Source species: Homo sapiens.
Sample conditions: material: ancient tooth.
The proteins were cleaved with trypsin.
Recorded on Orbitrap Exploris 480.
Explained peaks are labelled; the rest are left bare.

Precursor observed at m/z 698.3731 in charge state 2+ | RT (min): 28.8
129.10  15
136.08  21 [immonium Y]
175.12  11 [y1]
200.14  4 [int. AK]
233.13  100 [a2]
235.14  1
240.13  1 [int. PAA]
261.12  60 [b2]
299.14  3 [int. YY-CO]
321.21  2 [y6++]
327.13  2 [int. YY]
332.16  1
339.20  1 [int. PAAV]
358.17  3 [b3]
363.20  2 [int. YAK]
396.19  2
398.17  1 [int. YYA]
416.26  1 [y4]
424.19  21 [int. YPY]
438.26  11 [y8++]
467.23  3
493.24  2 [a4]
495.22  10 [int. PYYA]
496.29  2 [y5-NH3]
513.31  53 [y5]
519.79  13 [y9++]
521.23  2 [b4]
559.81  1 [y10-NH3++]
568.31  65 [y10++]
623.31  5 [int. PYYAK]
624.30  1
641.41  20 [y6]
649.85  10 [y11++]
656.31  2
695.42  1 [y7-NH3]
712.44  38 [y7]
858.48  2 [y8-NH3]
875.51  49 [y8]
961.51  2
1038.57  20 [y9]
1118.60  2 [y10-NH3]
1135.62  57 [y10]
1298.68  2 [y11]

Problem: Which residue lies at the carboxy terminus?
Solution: Residue: arginine (R).

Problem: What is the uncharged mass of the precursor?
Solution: 1394.732 Da [(m/z − 1.00728) × 2].

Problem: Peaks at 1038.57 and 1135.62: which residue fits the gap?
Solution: Subtraction gives 97.05, which matches the residue mass of proline (P) (97.05).

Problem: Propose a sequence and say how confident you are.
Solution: PYPYYAKPAAVR - 0.99

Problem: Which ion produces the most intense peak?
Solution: Ion: a2. m/z: 233.13. Corresponds to the first 2 residues (PY), charge 1+, minus CO.

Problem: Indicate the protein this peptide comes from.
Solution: Kappa-casein (CSN3, P02668, Bos taurus), residues 78 to 89.

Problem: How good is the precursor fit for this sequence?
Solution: The mass error is -2.2 ppm, as the calculated m/z is 698.3746.

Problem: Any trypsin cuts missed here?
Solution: There are none.